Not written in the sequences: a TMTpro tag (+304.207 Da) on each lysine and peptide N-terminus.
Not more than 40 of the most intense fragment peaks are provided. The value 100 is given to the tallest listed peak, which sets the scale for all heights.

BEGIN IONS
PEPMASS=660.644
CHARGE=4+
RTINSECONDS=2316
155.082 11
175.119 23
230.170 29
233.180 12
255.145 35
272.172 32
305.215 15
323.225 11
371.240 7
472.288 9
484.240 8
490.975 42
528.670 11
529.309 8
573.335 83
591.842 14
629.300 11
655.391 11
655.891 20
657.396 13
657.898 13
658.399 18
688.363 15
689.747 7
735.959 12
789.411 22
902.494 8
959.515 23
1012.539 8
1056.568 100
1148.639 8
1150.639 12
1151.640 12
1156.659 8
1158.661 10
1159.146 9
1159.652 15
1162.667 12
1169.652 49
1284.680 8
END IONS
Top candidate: KGEKDIPGLTDTTVPR (near certain)
PTMs: only the fixed ones
Elemental formula: C98[13C]21H202N24[15N]6O35
Theoretical neutral mass: 2638.5476 Da
Intensity explained: 69%
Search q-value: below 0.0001
Organism: Homo sapiens
Measured neutral mass: 2638.547 Da
Residues the ladder does not order: K1-K4
Fragment annotation:
- int PG, 155.082
- y(1), 175.119
- y(2)-17, 255.145
- y(2), 272.172
- tag ion, 305.215
- y(3), 371.240
- y(4), 472.288
- int PGLTD, 484.240
- b(5)^3+, 490.975
- b(6)^3+, 528.670
- y(5), 573.335
- y(6), 688.363
- b(11)^3+, 689.747
- b(5)^2+, 735.959
- y(7), 789.411
- y(8), 902.494
- y(9), 959.515
- y(10), 1056.568
- y(11)-18, 1151.640
- y(11), 1169.652
- y(12), 1284.680

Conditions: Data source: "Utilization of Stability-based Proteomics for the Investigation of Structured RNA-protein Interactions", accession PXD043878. Species of origin: Homo sapiens. Experimental condition: strain: LNCaP; material: nuclear lysate. The peptides come from proteins digested with trypsin. Instrument: Orbitrap Exploris 480 (fragmentation by HCD).